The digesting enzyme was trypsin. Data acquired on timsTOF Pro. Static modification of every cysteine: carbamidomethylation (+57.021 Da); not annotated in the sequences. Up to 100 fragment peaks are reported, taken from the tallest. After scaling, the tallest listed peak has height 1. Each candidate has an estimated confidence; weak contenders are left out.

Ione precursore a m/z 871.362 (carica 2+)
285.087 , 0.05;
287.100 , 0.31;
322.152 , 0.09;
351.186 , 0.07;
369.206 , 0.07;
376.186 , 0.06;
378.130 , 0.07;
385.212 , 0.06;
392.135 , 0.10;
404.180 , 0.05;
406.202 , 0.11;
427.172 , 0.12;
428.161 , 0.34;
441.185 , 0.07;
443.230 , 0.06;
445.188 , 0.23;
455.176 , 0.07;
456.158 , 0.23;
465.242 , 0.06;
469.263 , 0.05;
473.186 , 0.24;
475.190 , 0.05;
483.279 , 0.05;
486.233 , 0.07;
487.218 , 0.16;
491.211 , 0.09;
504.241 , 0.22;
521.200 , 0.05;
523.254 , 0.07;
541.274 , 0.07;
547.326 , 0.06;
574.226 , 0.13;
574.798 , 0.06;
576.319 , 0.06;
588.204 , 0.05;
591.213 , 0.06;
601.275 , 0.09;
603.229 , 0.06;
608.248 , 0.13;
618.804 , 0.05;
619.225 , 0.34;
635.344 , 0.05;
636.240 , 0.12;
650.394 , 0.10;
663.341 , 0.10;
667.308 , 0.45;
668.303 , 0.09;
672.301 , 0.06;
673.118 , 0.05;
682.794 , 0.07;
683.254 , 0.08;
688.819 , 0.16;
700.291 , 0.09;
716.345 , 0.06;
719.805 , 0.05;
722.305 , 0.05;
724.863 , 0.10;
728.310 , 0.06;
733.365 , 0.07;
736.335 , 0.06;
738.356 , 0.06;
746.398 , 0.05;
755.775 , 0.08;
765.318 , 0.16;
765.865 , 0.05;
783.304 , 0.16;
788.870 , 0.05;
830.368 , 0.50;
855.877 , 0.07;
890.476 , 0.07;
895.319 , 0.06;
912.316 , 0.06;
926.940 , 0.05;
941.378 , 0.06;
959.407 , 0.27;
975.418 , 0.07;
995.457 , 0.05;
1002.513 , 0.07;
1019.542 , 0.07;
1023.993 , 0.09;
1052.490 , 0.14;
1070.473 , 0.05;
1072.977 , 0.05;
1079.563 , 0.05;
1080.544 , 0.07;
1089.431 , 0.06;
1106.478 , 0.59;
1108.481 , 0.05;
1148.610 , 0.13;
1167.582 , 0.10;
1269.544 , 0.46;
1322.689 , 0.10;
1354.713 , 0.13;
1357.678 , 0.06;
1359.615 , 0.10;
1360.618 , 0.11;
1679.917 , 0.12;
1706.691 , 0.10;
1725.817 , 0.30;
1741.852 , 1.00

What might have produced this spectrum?
DNGWYFEYYQNDK - confident

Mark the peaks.
287.100 [b3], 376.186 [y3], 455.176 [b4-H2O], 456.158 [b4-NH3], 473.186 [b4], 486.233 [y4-H2O], 487.218 [y4-NH3], 504.241 [y4], 521.200 [int(YQND)], 608.248 [a5], 619.225 [b5-NH3], 636.240 [b5], 667.308 [y5], 719.805 [y10-NH3 2+], 728.310 [y10 2+], 783.304 [b6], 830.368 [y6], 895.319 [b7-NH3], 959.407 [y7], 1089.431 [y8-NH3], 1106.478 [y8], 1269.544 [y9]

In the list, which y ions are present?
y3, y4, y5, y6, y7, y8, y9 and y10.

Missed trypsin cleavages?
Missed sites: 0.

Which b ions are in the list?
b3, b4, b5 and b6.

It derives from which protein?
DUF4468 domain-containing protein (BKM63_03405, A0A1J7BXA1), residues 224 to 236 (other genes whose proteins hold it: 1).